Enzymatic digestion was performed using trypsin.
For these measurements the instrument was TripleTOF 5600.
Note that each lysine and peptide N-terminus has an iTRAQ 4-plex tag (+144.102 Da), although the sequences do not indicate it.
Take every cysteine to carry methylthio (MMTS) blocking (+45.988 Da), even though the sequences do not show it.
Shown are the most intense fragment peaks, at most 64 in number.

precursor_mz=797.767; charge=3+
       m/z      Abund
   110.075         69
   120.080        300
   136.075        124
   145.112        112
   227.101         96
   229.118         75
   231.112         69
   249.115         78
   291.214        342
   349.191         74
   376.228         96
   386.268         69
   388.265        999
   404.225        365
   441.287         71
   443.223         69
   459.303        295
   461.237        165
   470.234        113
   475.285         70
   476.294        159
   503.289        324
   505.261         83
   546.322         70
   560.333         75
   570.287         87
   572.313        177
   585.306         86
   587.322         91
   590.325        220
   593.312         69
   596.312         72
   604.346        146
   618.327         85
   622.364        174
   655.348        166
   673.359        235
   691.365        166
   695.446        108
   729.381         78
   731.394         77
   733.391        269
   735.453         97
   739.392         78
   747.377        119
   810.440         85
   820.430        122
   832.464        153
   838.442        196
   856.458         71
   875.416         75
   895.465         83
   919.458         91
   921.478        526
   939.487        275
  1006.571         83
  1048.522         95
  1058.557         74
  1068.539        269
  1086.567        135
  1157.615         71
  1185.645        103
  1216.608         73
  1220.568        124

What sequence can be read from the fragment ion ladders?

Taking the precursor at m/z 797.767 with its charge of 3+, we get a neutral mass of 2390.279 Da.

y ladder from the C-terminus, baseline water + proton = 19.018:
y1 291.214: +272.196 = K(+144.10)
y2 388.265: +97.051 = P
y3 459.303: +71.038 = A
y4 622.364: +163.061 = Y
y5 735.453: +113.089 = L/I
MH+ minus the last y ion: 1655.83 = an unassigned stretch

Starting from a proton (1.007), the b series reads from the N-terminus:
b? 404.225: +403.218 = possibly M + Q, after taking off the terminal +144.10 (order not shown)
b? 503.289: +99.064 = V
b? 590.325: +87.036 = S
b? 691.365: +101.040 = T
b? 838.442: +147.077 = F
b? 939.487: +101.045 = T
b? 1086.567: +147.080 = F
b? 1185.645: +99.078 = V

b 1185.645 plus y 735.453 differs from the neutral mass plus two protons by 471.20 = an unassigned stretch

That gives [403.218]VSTFTFV[471.20]LYAPK; these steps do not settle the rest. I and L are not distinguished.

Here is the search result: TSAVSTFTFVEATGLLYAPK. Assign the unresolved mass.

[+144.1021]-TSA weighs 403.219, for the gap of 403.218.
EATGL weighs 471.233, for the gap of 471.20.
Peptide mass: 2390.298 Da (calculated).

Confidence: 99%
Annotated peaks:
| m/z | ion |
|---|---|
| 120.08 | imm. F |
| 136.08 | imm. Y |
| 229.12 | int VE |
| 291.21 | y1 |
| 376.23 | a3 |
| 388.27 | y2 |
| 404.23 | b3 |
| 459.30 | y3 |
| 503.29 | b4 |
| 572.31 | b5-H2O |
| 590.33 | b5 |
| 622.36 | y4 |
| 673.36 | b6-H2O |
| 691.37 | b6 |
| 735.45 | y5 |
| 810.44 | a7 |
| 820.43 | b7-H2O |
| 838.44 | b7 |
| 921.48 | b8-H2O |
| 939.49 | b8 |
| 1058.56 | a9 |
| 1068.54 | b9-H2O |
| 1086.57 | b9 |
| 1185.65 | b10 |